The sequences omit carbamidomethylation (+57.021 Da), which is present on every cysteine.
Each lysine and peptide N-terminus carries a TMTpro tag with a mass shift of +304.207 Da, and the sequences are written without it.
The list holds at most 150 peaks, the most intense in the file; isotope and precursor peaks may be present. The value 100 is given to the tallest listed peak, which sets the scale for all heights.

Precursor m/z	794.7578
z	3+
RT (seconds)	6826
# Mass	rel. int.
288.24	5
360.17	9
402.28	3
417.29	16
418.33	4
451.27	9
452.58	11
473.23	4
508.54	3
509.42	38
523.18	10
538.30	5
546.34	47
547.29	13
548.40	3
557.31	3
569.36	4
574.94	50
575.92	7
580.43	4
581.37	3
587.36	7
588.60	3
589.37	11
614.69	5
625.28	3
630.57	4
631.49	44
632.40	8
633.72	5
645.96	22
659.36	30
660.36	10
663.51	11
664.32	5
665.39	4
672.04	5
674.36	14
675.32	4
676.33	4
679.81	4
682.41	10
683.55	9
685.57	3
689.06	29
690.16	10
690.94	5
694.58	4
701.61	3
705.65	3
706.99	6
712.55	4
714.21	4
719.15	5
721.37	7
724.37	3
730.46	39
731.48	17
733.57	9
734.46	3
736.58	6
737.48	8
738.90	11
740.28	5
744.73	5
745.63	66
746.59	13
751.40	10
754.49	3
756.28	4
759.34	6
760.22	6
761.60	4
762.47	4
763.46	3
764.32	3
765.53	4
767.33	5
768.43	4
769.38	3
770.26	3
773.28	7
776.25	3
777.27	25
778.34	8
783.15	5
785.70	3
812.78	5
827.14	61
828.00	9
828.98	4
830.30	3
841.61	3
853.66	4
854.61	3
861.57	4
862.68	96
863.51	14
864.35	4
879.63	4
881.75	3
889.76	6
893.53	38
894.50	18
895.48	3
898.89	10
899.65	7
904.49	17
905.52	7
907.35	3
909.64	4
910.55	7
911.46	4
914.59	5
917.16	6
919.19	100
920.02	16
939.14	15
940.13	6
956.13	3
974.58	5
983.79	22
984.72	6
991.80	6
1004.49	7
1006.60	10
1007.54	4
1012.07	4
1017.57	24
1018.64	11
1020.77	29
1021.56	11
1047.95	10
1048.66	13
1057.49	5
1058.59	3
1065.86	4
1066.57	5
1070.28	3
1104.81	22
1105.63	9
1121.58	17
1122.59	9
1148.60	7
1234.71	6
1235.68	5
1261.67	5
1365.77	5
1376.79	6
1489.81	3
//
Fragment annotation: 288.24 y2 | 417.29 y3 | 418.33 y3 13C | 509.42 b8++ | 546.34 y4 | 574.94 b9++ | 631.49 b10++ | 659.36 y5 | 660.36 y5 13C | 674.36 y11-H2O++ | 676.33 b5 | 689.06 b11++ | 730.46 y6 | 731.48 y6 13C | 745.63 b12++ | 827.14 b13++ | 862.68 b14++ | 893.53 y7 | 894.50 y7 13C | 904.49 b7 | 905.52 b7 13C | 919.19 b15++ | 983.79 b16++ | 1006.60 y8 | 1007.54 y8 13C | 1017.57 b8 | 1018.64 b8 13C | 1047.95 b17++ | 1104.81 b18++ | 1121.58 y9 | 1122.59 y9 13C | 1148.60 b9 | 1234.71 y10 | 1235.68 y10 13C | 1261.67 b10 | 1365.77 y11 | 1376.79 b11 | 1489.81 b12
Best candidate: GAGGEDLIMLDIYAIEELR
Match probability: 99%
PTMs: only the fixed ones
Monoisotopic mass: 2381.2473 Da
Error: +1.8 ppm
Bonds covered: 13 of 18
Protein's organism: Homo sapiens
Residues whose order the peaks leave open: G1-E5, D6-L7

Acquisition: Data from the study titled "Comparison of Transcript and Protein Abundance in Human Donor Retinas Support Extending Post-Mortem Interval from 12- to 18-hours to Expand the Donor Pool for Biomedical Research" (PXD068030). Species of origin: Homo sapiens. The sample: material: retina (macular punch inferior to fovea); mixed in multiplex: post-mortem interval 12 h and 18 h, 7 donors; fraction: high pH fraction 22% acetonitrile. Proteins were digested with trypsin. Instrument: Orbitrap Eclipse (fragmentation by CID). MS2 resolution: low (0.5 m/z tolerance).